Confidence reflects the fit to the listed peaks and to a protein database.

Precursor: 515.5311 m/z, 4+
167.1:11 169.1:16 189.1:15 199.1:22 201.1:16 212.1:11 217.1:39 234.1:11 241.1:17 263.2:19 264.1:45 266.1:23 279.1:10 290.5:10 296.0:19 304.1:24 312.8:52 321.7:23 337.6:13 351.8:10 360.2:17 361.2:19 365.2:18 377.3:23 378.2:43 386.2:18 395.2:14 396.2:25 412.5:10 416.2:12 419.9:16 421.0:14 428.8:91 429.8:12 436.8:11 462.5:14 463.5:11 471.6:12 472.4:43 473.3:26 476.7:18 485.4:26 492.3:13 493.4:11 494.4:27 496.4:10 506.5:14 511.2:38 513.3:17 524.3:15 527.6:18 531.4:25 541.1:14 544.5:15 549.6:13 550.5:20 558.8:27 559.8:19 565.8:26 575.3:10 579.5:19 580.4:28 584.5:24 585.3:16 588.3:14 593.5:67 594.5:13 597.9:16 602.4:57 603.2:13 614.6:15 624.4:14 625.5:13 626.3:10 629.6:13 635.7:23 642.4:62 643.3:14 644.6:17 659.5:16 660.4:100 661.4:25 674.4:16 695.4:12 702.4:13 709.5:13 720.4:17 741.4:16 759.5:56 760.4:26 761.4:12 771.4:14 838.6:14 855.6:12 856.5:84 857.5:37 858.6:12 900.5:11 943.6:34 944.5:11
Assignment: R[Label:13C(6)15N(4)]PNK[Label:13C(6)15N(2)]QEESESPVER[Label:13C(6)15N(4)]PLK[Label:13C(6)15N(2)]
Confidence: 99%
Modifications: a heavy SILAC label on R1, a heavy SILAC label on K4, a heavy SILAC label on R14 and a heavy SILAC label on K17 | Calculated monoisotopic mass: 2058.0944 Da | Bonds covered: 12 of 16 | Source protein: SRSF protein kinase 1 (SRPK1, Q96SB4) | Protein positions: 302-318 | Organism: Homo sapiens | Measured neutral mass: 2058.095 Da | Residues the ladder does not order: R1-P2, K4-Q5, P15-K17
Assignments:
- y3 +PLK[Label:13C(6)15N(2)], 365.2
- y4 +R[Label:13C(6)15N(4)], 531.4
- y5 +E, 660.4
- y6 +V, 759.5
- y7 +P, 856.5
- y7++, 428.8
- y8 +S, 943.6
- y8++, 472.4
- y10++ +SE, 580.4
- y12++ +EE, 709.5
- b2 +R[Label:13C(6)15N(4)]P, 264.1
- b3 +N, 378.2
- b5 +K[Label:13C(6)15N(2)]Q, 642.4
- b6 +E, 771.4
- b7 +E, 900.5
- b8++ +S, 494.4
- b9++ +E, 558.8
- b10++ +S, 602.4
- y4-H2O, 513.3
- y6-H2O, 741.4
- b3-H2O, 360.2
- b3-NH3, 361.2
- b5-H2O, 624.4
- prec-H2O++++, 511.2
- b5 isotope, 643.3
- y5 isotope, 661.4
- y6 isotope, 760.4
- y7 isotope, 857.5
- y8 isotope, 944.5

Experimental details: The sample was prepared from Homo sapiens. Hsp90β immunopurified, SDS-PAGE, trypsin/LysC digestion, SILAC heavy reference mixed 1:1; or miST digestion with TiO2 phosphopeptide enrichment. Orbitrap Fusion, nanoLC C18, PRM or DDA. The mass spectrometer was Orbitrap Fusion. Low-resolution MS/MS; allow 0.5 m/z on fragment masses.